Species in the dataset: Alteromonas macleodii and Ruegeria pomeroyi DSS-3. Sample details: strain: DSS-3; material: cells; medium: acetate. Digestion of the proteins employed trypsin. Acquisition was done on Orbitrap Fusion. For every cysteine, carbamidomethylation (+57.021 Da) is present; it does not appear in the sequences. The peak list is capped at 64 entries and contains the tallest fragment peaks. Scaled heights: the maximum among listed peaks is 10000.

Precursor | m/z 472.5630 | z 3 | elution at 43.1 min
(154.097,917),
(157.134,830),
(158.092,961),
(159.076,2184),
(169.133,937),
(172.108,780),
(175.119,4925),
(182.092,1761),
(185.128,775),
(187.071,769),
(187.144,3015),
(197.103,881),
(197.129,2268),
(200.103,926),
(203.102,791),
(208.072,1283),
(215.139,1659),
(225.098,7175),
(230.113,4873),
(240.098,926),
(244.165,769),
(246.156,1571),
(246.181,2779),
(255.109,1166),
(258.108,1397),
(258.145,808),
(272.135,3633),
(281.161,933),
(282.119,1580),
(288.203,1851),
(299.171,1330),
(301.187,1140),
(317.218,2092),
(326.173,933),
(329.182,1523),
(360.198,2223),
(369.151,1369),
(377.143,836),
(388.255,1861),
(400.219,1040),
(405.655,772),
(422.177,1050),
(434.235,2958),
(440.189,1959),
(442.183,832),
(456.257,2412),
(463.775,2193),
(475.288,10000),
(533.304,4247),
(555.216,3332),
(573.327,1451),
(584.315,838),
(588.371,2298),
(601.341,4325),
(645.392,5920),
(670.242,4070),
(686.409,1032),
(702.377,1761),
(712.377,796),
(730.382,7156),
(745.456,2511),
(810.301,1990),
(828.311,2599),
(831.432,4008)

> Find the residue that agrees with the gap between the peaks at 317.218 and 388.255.
The observed gap, 71.037, agrees with the residue mass of alanine (A), 71.037.

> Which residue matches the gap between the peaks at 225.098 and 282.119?
Observed 57.021, residue mass 57.021, matched to glycine (G).

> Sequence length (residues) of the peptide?
Residue count: 15.

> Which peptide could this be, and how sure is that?
SHGSADDTGISAAVK, 99%

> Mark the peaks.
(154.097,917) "?",
(157.134,830) "?",
(158.092,961) "?",
(159.076,2184) "?",
(169.133,937) "?",
(172.108,780) "?",
(175.119,4925) "?",
(182.092,1761) "?",
(185.128,775) "?",
(187.071,769) "?",
(187.144,3015) "?",
(197.103,881) "a2+",
(197.129,2268) "?",
(200.103,926) "?",
(203.102,791) "?",
(208.072,1283) "?",
(215.139,1659) "?",
(225.098,7175) "b2+",
(230.113,4873) "int(SAA)",
(240.098,926) "?",
(244.165,769) "?",
(246.156,1571) "?",
(246.181,2779) "y2+",
(255.109,1166) "?",
(258.108,1397) "?",
(258.145,808) "int(GIS)",
(272.135,3633) "?",
(281.161,933) "?",
(282.119,1580) "b3+",
(288.203,1851) "?",
(299.171,1330) "?",
(301.187,1140) "?",
(317.218,2092) "y3+",
(326.173,933) "?",
(329.182,1523) "int(GISA)",
(360.198,2223) "?",
(369.151,1369) "b4+",
(377.143,836) "b8-H2O++",
(388.255,1861) "y4+",
(400.219,1040) "?",
(405.655,772) "b9-H2O++",
(422.177,1050) "b5-H2O+",
(434.235,2958) "?",
(440.189,1959) "b5+",
(442.183,832) "?",
(456.257,2412) "?",
(463.775,2193) "?",
(475.288,10000) "y5+",
(533.304,4247) "?",
(555.216,3332) "b6+",
(573.327,1451) "?",
(584.315,838) "?",
(588.371,2298) "y6+",
(601.341,4325) "?",
(645.392,5920) "y7+",
(670.242,4070) "b7+",
(686.409,1032) "?",
(702.377,1761) "?",
(712.377,796) "?",
(730.382,7156) "?",
(745.456,2511) "?",
(810.301,1990) "b9-H2O+",
(828.311,2599) "b9+",
(831.432,4008) "?"
Probable second peptide in the scan: LTEQLNAR, charge 2, m/z 472.76; its peaks: y1+ 175.119, b2+ 215.139, y2+ 246.156, y3+ 360.198, y5+ 601.341, y6+ 730.382, y7+ 831.432